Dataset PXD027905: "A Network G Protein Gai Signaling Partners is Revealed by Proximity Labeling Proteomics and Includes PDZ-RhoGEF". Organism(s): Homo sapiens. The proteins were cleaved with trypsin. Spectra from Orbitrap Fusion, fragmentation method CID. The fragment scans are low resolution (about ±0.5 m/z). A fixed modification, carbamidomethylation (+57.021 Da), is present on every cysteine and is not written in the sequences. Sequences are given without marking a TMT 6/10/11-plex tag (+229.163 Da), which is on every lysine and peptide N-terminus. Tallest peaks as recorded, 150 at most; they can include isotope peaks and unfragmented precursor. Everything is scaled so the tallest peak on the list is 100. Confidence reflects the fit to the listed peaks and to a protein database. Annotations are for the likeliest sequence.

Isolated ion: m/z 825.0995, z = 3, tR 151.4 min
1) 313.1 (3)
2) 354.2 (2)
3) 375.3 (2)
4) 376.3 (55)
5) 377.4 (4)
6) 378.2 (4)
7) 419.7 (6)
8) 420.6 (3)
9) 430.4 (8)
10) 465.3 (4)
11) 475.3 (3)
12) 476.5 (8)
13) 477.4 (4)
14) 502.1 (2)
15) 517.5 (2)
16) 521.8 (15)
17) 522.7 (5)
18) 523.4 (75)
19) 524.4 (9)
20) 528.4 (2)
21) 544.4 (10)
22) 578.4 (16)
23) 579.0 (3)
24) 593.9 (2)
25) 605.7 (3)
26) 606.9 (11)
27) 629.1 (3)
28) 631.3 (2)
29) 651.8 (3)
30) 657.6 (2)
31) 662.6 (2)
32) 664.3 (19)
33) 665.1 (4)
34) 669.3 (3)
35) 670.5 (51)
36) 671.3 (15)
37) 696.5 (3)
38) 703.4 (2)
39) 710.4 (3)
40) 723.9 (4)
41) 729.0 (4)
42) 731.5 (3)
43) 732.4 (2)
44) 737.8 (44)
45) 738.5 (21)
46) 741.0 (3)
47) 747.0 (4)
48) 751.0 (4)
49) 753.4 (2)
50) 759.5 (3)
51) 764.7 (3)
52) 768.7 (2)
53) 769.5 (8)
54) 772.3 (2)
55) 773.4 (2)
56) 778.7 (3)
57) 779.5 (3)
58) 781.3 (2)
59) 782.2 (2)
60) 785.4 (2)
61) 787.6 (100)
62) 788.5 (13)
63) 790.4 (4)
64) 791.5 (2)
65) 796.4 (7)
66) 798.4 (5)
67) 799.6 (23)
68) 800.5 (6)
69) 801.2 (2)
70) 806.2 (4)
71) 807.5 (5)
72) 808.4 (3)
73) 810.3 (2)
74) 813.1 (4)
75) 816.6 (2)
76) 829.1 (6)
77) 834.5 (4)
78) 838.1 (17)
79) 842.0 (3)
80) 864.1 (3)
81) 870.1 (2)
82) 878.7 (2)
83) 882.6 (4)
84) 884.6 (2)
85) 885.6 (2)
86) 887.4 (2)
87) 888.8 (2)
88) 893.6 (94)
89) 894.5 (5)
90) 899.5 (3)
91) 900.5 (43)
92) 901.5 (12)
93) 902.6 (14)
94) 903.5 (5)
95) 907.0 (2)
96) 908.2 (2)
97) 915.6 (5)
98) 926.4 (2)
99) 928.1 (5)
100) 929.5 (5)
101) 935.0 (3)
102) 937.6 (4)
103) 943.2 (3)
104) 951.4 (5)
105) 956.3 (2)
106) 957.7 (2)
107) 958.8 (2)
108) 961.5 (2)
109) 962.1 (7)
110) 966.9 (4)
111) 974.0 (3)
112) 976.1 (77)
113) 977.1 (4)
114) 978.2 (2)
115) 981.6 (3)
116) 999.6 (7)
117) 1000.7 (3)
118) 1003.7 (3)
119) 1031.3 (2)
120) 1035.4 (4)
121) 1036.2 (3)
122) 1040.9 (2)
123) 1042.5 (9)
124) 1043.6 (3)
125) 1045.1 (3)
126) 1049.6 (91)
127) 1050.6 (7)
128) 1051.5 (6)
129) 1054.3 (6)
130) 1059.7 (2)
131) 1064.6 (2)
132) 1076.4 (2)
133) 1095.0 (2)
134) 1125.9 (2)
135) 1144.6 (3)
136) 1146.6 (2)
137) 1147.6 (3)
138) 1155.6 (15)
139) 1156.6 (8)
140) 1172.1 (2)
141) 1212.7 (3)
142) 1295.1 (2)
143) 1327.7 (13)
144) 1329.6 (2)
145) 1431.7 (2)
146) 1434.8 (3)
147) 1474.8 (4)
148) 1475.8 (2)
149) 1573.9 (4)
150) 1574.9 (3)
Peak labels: 376.3 y_1, 377.4 y_1 isotope, 521.8 b_7 2+, 523.4 y_2, 524.4 y_2 isotope, 544.4 b_3, 578.4 b_8 2+, 606.9 b_9 2+, 664.3 b_10 2+, 670.5 y_3, 671.3 y_3 isotope, 737.8 b_11 2+, 769.5 b_5, 787.6 b_12 2+, 799.6 y_4, 800.5 y_4 isotope, 838.1 b_13 2+, 893.6 b_14-H2O 2+, 900.5 y_5, 901.5 y_5 isotope, 902.6 b_14 2+, 929.5 b_6, 976.1 b_15 2+, 999.6 y_6, 1000.7 y_6 isotope, 1042.5 b_7, 1043.6 b_7 isotope, 1049.6 b_16 2+, 1155.6 b_8, 1156.6 b_8 isotope, 1212.7 b_9, 1327.7 b_10, 1573.9 b_12, 1574.9 b_12 isotope
Candidate peptides:
- AENPQCLLGDFVTEFFK (firm)
Molecular formula: C108[13C]8H175N23[15N]2O32S | Intensity explained: 69% | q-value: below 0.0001